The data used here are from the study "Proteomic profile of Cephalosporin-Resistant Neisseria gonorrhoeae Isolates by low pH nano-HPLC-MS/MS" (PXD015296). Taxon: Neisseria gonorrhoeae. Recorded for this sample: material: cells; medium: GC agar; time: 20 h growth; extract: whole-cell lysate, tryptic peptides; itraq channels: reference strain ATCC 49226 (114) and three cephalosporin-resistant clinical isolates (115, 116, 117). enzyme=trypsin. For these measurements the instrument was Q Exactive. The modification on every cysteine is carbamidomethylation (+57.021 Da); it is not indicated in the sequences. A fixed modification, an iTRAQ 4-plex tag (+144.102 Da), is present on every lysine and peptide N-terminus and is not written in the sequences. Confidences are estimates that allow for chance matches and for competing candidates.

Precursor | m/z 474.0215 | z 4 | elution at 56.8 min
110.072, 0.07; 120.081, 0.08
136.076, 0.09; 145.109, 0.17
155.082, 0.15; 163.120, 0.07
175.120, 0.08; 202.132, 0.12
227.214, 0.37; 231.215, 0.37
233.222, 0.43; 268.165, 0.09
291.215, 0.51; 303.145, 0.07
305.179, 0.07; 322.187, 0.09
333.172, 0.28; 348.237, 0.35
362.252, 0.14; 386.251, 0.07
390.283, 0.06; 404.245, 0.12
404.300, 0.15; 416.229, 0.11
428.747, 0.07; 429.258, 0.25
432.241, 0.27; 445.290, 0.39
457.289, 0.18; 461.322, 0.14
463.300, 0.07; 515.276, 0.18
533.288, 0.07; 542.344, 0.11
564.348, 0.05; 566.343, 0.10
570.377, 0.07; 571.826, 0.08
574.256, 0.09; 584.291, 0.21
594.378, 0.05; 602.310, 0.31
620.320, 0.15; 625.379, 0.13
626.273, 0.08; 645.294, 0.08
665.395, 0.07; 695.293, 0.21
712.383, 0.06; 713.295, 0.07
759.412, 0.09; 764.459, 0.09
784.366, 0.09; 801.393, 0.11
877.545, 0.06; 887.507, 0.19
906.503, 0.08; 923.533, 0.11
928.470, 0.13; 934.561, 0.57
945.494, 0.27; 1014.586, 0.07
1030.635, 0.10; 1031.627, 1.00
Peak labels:
136.076  immonium Y
145.109  intact tag
155.082  internal-PG
202.132  b1
268.165  internal-PGL
291.215  y1
305.179  a2
333.172  b2
348.237  y2
404.245  a3
432.241  b3
445.290  y3
515.276  b4-H2O
533.288  b4
571.826  y9-H2O++
602.310  b5-H2O
620.320  b5
764.459  y5
877.545  y6
934.561  y7
1014.586  y8-NH3
Peptide matches:
1. GMVTSIEPGLYRPGK (confidence 90%)
Modifications: only the fixed ones | Formula: C79[13C]6H141N21[15N]2O23S | Error: +7.1 ppm | Intensity explained: 39% | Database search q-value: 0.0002 | Stretches of unproven order: I6-P8, Y11-R12